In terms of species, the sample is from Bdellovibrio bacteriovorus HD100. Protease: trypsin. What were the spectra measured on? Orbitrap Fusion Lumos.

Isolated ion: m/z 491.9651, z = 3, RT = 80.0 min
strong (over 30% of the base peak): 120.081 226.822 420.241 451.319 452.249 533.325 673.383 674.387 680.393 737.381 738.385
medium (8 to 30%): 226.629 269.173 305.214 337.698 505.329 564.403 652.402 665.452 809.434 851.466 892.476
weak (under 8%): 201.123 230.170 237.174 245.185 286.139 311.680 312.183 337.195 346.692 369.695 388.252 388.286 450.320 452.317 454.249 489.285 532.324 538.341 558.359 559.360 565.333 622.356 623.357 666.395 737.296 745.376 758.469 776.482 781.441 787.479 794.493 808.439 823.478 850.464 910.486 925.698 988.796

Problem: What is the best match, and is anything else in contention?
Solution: [TMTpro]-DLFETLK[TMTpro]
Certainty: confident, 99%
Not ruled out: none in contention

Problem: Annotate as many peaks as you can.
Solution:
120.081 F immonium
305.214 cleaved tag
420.241 b1
451.319 y1
505.329 a2
533.325 b2
564.403 y2
652.402 a3
665.452 y3
680.393 b3
776.482 y4-H2O
781.441 a4
794.493 y4
809.434 b4
892.476 b5-H2O
910.486 b5